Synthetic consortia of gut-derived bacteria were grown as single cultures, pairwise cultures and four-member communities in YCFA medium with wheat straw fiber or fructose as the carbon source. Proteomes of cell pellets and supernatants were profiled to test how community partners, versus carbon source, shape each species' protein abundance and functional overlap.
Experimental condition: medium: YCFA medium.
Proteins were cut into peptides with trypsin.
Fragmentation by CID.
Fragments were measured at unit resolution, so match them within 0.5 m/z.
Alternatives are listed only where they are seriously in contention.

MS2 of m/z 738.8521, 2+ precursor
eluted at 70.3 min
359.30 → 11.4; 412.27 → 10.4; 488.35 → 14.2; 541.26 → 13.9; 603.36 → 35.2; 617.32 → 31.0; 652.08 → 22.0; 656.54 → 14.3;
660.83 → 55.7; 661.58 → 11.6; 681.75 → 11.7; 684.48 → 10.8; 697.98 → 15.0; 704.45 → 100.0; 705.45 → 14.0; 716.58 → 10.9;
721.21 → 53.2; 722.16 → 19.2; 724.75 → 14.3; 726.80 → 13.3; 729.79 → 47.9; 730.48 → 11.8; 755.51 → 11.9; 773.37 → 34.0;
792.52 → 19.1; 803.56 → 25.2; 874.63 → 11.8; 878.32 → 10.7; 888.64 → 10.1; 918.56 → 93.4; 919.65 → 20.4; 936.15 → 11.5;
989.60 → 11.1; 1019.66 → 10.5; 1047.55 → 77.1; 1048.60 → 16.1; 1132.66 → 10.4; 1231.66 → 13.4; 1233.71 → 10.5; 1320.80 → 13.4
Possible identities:
* GVSWEDVTDELAR, 99%
Mods: none; Elemental formula: C63H97N17O24; Calculated monoisotopic mass: 1475.6892 Da; Bonds covered: 10 of 12; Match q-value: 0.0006; Source protein: Histidine biosynthesis bifunctional protein HisIE (hisI, A0A1M5ZGB8); Residues: 442-454; Species: Butyrivibrio fibrisolvens; Observed mass: 1475.690 Da
Ions assigned: [(359.30, "y3"), (412.27, "b4-H2O"), (488.35, "y4"), (541.26, "b5-H2O"), (603.36, "y5"), (617.32, "y10++"), (660.83, "y11++"), (704.45, "y6"), (705.45, "y6 M+1"), (729.79, "p-H2O++"), (755.51, "b7-H2O"), (773.37, "b7"), (803.56, "y7"), (918.56, "y8"), (919.65, "y8 M+1"), (989.60, "b9"), (1047.55, "y9"), (1048.60, "y9 M+1"), (1231.66, "b11"), (1233.71, "y10"), (1320.80, "y11")]